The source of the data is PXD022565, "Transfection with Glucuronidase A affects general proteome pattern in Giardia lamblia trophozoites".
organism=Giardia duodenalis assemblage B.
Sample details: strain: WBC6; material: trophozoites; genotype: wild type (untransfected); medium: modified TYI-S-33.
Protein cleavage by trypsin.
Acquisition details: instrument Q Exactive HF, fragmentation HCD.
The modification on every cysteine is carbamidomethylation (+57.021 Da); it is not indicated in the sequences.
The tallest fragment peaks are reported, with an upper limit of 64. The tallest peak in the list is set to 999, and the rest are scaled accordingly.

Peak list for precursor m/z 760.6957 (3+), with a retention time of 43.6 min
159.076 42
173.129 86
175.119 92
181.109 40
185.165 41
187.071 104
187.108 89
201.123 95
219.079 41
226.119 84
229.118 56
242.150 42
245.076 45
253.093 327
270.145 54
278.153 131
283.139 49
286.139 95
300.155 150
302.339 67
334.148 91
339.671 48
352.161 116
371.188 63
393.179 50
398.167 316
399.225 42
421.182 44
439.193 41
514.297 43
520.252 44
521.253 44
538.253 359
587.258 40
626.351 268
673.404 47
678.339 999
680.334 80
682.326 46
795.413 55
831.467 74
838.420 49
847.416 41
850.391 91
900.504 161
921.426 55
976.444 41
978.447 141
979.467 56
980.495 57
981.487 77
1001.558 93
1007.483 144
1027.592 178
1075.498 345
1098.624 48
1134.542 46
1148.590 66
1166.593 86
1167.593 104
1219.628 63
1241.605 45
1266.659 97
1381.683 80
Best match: LSSLEASAGGFGGAPGAGDPGAFMR
ID confidence: 90%
PTMs: none; Monoisotopic mass: 2279.0641 Da; Intensity explained: 42%; Cleavages seen: 8 of 24; Precursor neutral mass: 2279.065 Da
Matched peaks:
175.119,y(1)+
678.339,y(6)+
339.671,y(6)++
850.391,y(8)+
921.426,y(9)+
978.447,y(10)+
1075.498,y(11)+
538.253,y(11)++
201.123,b(2)+
1134.542,b(13)+
270.145,b(3)-H2O+
173.129,a(2)+
226.119,internal GAP
283.139,internal GGAP
398.167,internal PGAGD